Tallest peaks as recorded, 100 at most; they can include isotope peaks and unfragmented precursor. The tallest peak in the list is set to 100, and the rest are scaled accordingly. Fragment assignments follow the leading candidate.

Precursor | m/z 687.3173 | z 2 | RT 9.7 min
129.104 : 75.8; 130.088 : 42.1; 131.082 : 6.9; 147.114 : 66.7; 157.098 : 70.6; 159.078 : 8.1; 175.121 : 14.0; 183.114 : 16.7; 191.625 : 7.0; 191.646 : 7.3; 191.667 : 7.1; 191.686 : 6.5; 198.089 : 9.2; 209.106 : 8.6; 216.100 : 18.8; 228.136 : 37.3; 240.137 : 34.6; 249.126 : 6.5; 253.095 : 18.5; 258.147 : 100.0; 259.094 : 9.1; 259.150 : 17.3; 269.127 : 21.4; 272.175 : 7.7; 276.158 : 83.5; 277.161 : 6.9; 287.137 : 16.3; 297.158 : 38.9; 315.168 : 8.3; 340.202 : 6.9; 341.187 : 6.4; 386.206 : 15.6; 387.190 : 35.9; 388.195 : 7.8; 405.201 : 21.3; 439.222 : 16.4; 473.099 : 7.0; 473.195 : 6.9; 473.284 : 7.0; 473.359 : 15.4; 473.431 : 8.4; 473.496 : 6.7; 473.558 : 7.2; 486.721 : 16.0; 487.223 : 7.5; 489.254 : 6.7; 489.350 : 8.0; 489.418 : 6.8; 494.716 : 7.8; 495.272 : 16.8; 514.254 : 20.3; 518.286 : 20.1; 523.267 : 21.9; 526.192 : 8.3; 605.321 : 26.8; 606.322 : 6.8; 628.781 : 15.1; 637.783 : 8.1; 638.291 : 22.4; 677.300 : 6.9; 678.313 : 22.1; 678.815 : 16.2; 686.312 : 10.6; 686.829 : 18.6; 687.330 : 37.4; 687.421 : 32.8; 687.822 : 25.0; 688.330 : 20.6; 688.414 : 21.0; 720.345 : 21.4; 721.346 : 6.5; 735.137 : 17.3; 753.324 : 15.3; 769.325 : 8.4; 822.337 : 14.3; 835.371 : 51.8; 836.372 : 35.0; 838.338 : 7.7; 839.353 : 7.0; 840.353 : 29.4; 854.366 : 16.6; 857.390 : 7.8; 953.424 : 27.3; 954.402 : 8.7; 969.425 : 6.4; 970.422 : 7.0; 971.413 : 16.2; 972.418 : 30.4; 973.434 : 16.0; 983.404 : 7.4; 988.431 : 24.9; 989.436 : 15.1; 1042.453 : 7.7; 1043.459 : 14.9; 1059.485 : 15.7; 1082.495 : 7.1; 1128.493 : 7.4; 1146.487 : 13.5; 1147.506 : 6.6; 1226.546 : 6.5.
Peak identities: y1 at 147.114; y2 at 276.158; y3 at 405.201; y4 at 518.286; y5 at 605.321; y6 at 720.345; y7 at 835.371; y8 at 988.431; y8++ at 494.716; y12++ at 637.783; b2 at 157.098; b3 at 228.136; b4 at 315.168; b5 at 386.206; b8 at 769.325; b10 at 969.425; y1-NH3 at 130.088; y2-H2O at 258.147; y3-H2O at 387.190; y8-H2O at 970.422; y10-H2O at 1128.493; y12-H2O++ at 628.781; b4-H2O at 297.158; b9-H2O at 838.338; a2 at 129.104; parent-H2O++ at 678.313; AS-CO internal at 131.082; AS internal at 159.078; GAS-H2O internal at 198.089; GAS internal at 216.100; EE internal at 259.094; GASA internal at 287.137; y2-H2O isotope at 259.150; y2 isotope at 277.161; y3-H2O isotope at 388.195; y5 isotope at 606.322; parent-H2O++ isotope at 678.815; y6 isotope at 721.346; y7 isotope at 836.372; y8 isotope at 989.436
Top hit: VGASAH(ox)DDSLEEK - 0.75; something else - 0.25
Measured neutral mass: 1372.620 Da

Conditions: Taxonomy: Homo sapiens. Experimental condition: strain: HEK293T; material: cells; treatment: mitomycin C; dose: 100 ng/ml; time: 24 h; extract: tandem affinity purification (streptavidin and S-protein beads). enzyme=trypsin. Fragmentation by HCD; spectra measured on Q Exactive.